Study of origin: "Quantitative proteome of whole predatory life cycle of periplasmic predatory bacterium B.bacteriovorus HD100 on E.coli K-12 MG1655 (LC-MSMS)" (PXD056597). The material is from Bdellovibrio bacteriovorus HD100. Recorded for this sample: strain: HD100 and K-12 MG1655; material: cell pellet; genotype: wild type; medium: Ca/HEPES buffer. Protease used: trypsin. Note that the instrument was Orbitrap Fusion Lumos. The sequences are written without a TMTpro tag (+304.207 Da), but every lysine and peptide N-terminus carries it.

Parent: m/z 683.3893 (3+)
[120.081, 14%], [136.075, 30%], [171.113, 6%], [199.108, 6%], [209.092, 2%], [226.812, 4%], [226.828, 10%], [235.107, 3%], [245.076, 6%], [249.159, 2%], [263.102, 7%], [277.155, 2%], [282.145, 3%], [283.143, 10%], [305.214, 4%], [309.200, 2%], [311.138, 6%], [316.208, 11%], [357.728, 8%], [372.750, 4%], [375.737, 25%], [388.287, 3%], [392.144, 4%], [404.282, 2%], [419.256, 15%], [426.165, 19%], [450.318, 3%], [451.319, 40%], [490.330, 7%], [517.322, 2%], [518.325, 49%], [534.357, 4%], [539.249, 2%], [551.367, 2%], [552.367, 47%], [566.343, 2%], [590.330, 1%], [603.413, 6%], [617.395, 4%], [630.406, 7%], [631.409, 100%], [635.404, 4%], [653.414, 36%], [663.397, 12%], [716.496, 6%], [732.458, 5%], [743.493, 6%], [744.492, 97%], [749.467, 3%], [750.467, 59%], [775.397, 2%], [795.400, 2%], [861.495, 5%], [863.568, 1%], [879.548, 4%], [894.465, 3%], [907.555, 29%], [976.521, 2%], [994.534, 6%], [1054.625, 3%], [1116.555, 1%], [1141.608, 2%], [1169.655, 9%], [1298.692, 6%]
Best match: NVLIYFDEPTTK
Probability: 99%
Modified residues: only the fixed ones
Chemical formula: C83[13C]14H152N16[15N]4O27
Calculated monoisotopic mass: 2047.1487 Da
From protein: protein-glutamate O-methyltransferase (cheR, Q6MHS2)
Protein's organism: Bdellovibrio bacteriovorus
Neutral mass: 2047.146 Da
Order not shown by the fragments: none
Assignments: 451.32 [y1 +K] | 552.37 [y2 +T] | 653.41 [y3 +T] | 750.47 [y4 +P] | 375.74 [y4++] | 994.53 [y6 +DE] | 1141.61 [y7 +F] | 419.26 [b1 +N] | 518.33 [b2 +V] | 631.41 [b3 +L] | 744.49 [b4 +I] | 907.56 [b5 +Y] | 1054.63 [b6 +F] | 1169.66 [b7 +D] | 1298.69 [b8 +E] | 534.36 [y2-H2O] | 635.40 [y3-H2O] | 732.46 [y4-H2O] | 861.50 [y5-H2O] | 976.52 [y6-H2O] | 490.33 [a2] | 603.41 [a3] | 716.50 [a4] | 171.11 [internal PT-CO] | 199.11 [internal PT] | 235.11 [internal FD-CO] | 245.08 [internal DE] | 249.16 [internal IY-CO] | 263.10 [internal FD] | 277.16 [internal IY] | 283.14 [internal YF-CO] | 311.14 [internal YF] | 392.14 [internal FDE] | 426.17 [internal YFD] | 539.25 [internal IYFD] | 120.08 [immonium F] | 136.08 [immonium Y] | 305.21 [whole tag]